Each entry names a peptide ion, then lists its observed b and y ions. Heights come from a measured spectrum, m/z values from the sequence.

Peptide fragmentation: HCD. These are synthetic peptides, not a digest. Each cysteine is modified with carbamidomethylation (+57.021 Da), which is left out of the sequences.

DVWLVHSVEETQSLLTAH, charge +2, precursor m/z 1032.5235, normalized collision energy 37
156.077 [1.00] = y1 | 215.103 [0.05] = b2 | 227.114 [0.27] = y2 | 328.162 [0.21] = y3
401.182 [0.68] = b3 | 441.246 [0.09] = y4 | 514.266 [0.32] = b4 | 613.334 [0.11] = b5
750.393 [0.10] = b6 | 755.862 [0.04] = b13^2 | 837.425 [0.08] = b7 | 1128.553 [0.06] = y10
1194.579 [0.08] = b10

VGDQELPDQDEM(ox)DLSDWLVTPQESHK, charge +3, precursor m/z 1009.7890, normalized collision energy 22
147.113 [0.04] = y1 | 272.124 [0.05] = b3 | 371.204 [0.04] = y3 | 400.183 [0.09] = b4
529.225 [0.19] = b5 | 612.822 [0.04] = y10^2 | 642.309 [0.68] = b6 | 670.336 [0.04] = y11^2
725.358 [0.31] = y6 | 770.394 [0.04] = y13^2 | 826.405 [0.46] = y7 | 854.389 [0.05] = b8
925.474 [0.33] = y8 | 982.448 [0.10] = b9 | 1023.460 [0.09] = y17^2 | 1038.558 [0.14] = y9
1145.002 [0.04] = y19^2 | 1193.529 [1.00] = y20^2 | 1250.071 [0.23] = y21^2 | 1314.592 [0.08] = y22^2
1803.723 [0.05] = b16

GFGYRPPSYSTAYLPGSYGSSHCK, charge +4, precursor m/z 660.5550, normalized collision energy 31
147.113 [0.04] = y1 | 205.097 [0.17] = b2 | 262.119 [0.05] = b3 | 307.143 [0.06] = y2
338.148 [0.02] = y6^2 | 339.672 [0.02] = b6^2 | 444.202 [0.03] = y3 | 463.195 [0.03] = y8^2
491.706 [0.03] = y9^2 | 513.246 [0.09] = b9^2 | 531.234 [0.12] = y4 | 540.232 [1.00] = y10^2
556.762 [0.04] = b10^2 | 581.283 [0.09] = b5 | 593.267 [0.03] = y16^3 | 596.774 [0.16] = y11^2
607.285 [0.03] = b11^2 | 618.266 [0.04] = y5 | 642.804 [0.04] = b12^2 | 675.288 [0.16] = y6
678.306 [0.05] = y12^2 | 713.825 [0.03] = y13^2 | 724.336 [0.03] = b13^2 | 838.351 [0.07] = y7
862.421 [0.10] = b8 | 925.383 [0.08] = y8 | 982.405 [0.17] = y9 | 1025.484 [0.07] = b9
1079.458 [0.97] = y10 | 1112.516 [0.03] = b10 | 1192.542 [0.05] = y11 | 1284.601 [0.03] = b12
1355.605 [0.03] = y12

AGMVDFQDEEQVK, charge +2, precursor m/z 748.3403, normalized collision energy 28
147.113 [0.11] = y1 | 246.181 [0.07] = y2 | 260.106 [0.46] = b3 | 359.175 [0.10] = b4
374.240 [0.07] = y3 | 474.202 [0.06] = b5 | 503.282 [0.08] = y4 | 511.743 [0.04] = y8^2
618.791 [0.05] = y10^2 | 621.270 [0.02] = b6 | 632.325 [0.09] = y5 | 747.352 [0.29] = y6
749.329 [0.02] = b7 | 875.411 [0.26] = y7 | 1022.479 [0.39] = y8 | 1137.506 [1.00] = y9
1236.574 [0.26] = y10

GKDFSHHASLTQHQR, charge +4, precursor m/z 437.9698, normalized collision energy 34
175.119 [0.30] = y1 | 186.124 [0.28] = b2 | 220.622 [0.35] = y3^2 | 301.151 [0.16] = b3
303.178 [0.52] = y2 | 335.175 [0.18] = y5^2 | 359.856 [0.38] = y9^3 | 394.528 [0.06] = b11^3
405.188 [0.14] = b7^2 | 405.543 [0.17] = y10^3 | 434.553 [0.13] = y11^3 | 435.233 [0.21] = y7^2
440.236 [1.00] = y3 | 470.752 [0.35] = y8^2 | 483.576 [0.23] = y12^3 | 484.223 [0.28] = b9^2
521.919 [0.75] = y13^3 | 539.281 [0.53] = y9^2 | 540.765 [0.15] = b10^2 | 568.295 [0.55] = y4
591.289 [0.08] = b11^2 | 607.810 [0.13] = y10^2 | 651.327 [0.26] = y11^2 | 655.318 [0.07] = b12^2
669.343 [0.51] = y5 | 672.310 [0.19] = b6 | 869.459 [0.24] = y7 | 940.496 [0.13] = y8
1077.555 [0.06] = y9

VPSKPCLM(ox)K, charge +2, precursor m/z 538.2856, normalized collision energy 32
147.113 [0.05] = y1 | 197.128 [0.09] = b2 | 284.160 [0.03] = b3 | 294.148 [0.04] = y2
332.661 [0.01] = y5^2 | 391.715 [0.01] = b7^2 | 396.709 [0.05] = y6^2 | 407.232 [0.02] = y3
412.255 [0.03] = b4 | 440.225 [0.05] = y7^2 | 465.233 [0.01] = b8^2 | 488.751 [1.00] = y8^2
509.308 [0.01] = b5 | 567.263 [0.01] = y4 | 664.316 [0.35] = y5 | 669.339 [0.01] = b6
782.423 [0.02] = b7 | 792.411 [0.07] = y6 | 879.443 [0.20] = y7 | 929.458 [0.02] = b8
976.495 [0.11] = y8

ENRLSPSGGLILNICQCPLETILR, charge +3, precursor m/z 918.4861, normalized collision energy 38
175.119 [0.35] = y1 | 288.203 [0.16] = y2 | 400.194 [0.08] = b3 | 401.287 [0.12] = y3
421.212 [0.02] = b8^2 | 421.261 [0.07] = y7^2 | 449.723 [0.17] = b9^2 | 501.276 [0.02] = y8^2
502.335 [0.41] = y4 | 506.265 [0.26] = b10^2 | 513.278 [0.06] = b4 | 562.807 [0.11] = b11^2
600.310 [0.24] = b5 | 619.349 [0.04] = b12^2 | 631.377 [0.19] = y5 | 676.370 [0.03] = b13^2
732.912 [0.03] = b14^2 | 744.461 [0.10] = y6 | 784.395 [0.04] = b7 | 841.514 [1.00] = y7
898.438 [0.54] = b9 | 985.532 [0.04] = y17^2 | 1001.545 [0.55] = y8 | 1011.522 [0.87] = b10
1124.606 [0.42] = b11 | 1129.603 [0.31] = y9 | 1237.690 [0.12] = b12 | 1289.634 [0.63] = y10
1351.733 [0.24] = b13 | 1402.718 [0.16] = y11 | 1464.817 [0.06] = b14 | 1516.761 [0.20] = y12
1629.845 [0.08] = y13

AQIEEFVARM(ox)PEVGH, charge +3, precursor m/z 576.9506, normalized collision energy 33
156.077 [0.70] = y1 | 200.103 [1.00] = b2 | 213.098 [0.56] = y2 | 269.635 [0.01] = y5^2
312.167 [0.16] = y3 | 313.187 [0.06] = b3 | 421.203 [0.02] = y7^2 | 441.209 [0.01] = y4
442.230 [0.01] = b4 | 456.721 [0.06] = y8^2 | 506.256 [0.06] = y9^2 | 538.262 [0.09] = y5
571.272 [0.01] = b5 | 579.790 [0.11] = y10^2 | 644.311 [0.11] = y11^2 | 644.821 [0.07] = b11^2
685.297 [0.02] = y6 | 708.832 [0.20] = y12^2 | 709.343 [0.13] = b12^2 | 765.375 [0.21] = y13^2
841.398 [0.02] = y7 | 912.436 [0.05] = y8 | 1011.504 [0.03] = y9 | 1158.572 [0.01] = y10
1287.615 [0.01] = y11 | 1288.635 [0.01] = b11 | 1416.658 [0.01] = y12